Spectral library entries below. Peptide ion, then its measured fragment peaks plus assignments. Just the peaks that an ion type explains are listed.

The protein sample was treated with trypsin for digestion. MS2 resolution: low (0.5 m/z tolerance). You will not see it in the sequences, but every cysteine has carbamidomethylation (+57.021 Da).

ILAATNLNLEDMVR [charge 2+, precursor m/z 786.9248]
405.17 ... 11 "y3"
452.30 ... 6 "b5-H2O"
520.25 ... 28 "y4"
567.31 ... 11 "b6-NH3"
584.48 ... 5 "b6"
629.47 ... 13 "y11-H2O^2"
649.32 ... 45 "y5"
664.97 ... 44 "y12-H2O^2"
673.88 ... 11 "y12^2"
679.44 ... 6 "b7-H2O"
680.46 ... 15 "b7-NH3"
721.52 ... 10 "y13-H2O^2"
730.50 ... 7 "y13^2"
762.39 ... 33 "y6"
811.63 ... 5 "b8"
876.48 ... 100 "y7"
907.58 ... 7 "b9-NH3"
924.55 ... 14 "b9"
989.51 ... 57 "y8"
1036.64 ... 6 "b10-NH3"
1103.58 ... 44 "y9"
1204.68 ... 42 "y10"
1275.73 ... 23 "y11"
1346.75 ... 29 "y12"
Probability: 99%

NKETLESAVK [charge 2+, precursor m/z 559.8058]
225.13 ... 4 "b2-H2O"
226.10 ... 13 "b2-NH3"
243.12 ... 10 "b2"
246.20 ... 3 "y2"
354.24 ... 9 "b3-H2O"
372.24 ... 17 "b3"
404.29 ... 20 "y4"
405.30 ... 2 "y4 isotope"
455.39 ... 3 "b4-H2O"
473.34 ... 5 "b4"
502.85 ... 32 "y9^2"
568.45 ... 2 "b5-H2O"
646.45 ... 23 "y6"
698.43 ... 2 "b6-NH3"
715.47 ... 5 "b6"
747.52 ... 95 "y7"
748.53 ... 3 "y7 isotope"
856.53 ... 2 "b8-NH3"
858.62 ... 16 "y8-H2O"
873.60 ... 6 "b8"
876.55 ... 100 "y8"
877.39 ... 6 "y8 isotope"
954.53 ... 2 "b9-H2O"
955.59 ... 4 "b9-NH3"
972.59 ... 12 "b9"
Probability: 99%